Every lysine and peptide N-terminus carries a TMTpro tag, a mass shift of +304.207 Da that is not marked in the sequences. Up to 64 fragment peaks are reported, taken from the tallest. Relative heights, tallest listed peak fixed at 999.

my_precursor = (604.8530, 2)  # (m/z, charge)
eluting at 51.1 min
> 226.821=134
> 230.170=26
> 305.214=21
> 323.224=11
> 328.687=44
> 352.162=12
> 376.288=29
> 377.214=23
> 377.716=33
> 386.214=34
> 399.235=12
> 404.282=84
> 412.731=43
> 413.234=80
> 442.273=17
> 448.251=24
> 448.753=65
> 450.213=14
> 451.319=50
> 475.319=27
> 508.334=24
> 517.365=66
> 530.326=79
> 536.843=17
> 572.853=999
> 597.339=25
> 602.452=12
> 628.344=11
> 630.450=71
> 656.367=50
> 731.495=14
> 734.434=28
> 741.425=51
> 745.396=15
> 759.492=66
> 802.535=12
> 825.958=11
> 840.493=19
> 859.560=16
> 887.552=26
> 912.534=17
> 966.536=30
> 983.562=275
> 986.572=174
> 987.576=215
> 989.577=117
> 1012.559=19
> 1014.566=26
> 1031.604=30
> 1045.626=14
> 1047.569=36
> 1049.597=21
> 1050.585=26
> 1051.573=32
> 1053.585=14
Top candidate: VLIEQM[Oxidation]R (confidence 0.90)
Modifications: oxidation on M6
Calculated monoisotopic mass: 1207.6919 Da
Mass error: -0.4 ppm
Matched intensity: 44%
Cleavages seen: 5 of 6
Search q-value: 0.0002
From protein: Large ribosomal subunit assembly factor BipA (typA, Q6MRF0)
Location: 370-376
Organism: Bdellovibrio bacteriovorus
Observed mass: 1207.691 Da
Order taken from the database: M6-R7
Annotated peaks: y3 (450.213), b1 (404.282), b2 (517.365), b3 (630.450), b4 (759.492), b5 (887.552), y3-CH4SO (386.214), y5-CH4SO (628.344), y6-CH4SO (741.425), a1 (376.288), a3 (602.452), a4 (731.495), a5 (859.560), precursor-CH4SO^2 (572.853), cleaved tag (305.214)

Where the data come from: Proteolysis: trypsin. Which instrument? Orbitrap Fusion Lumos.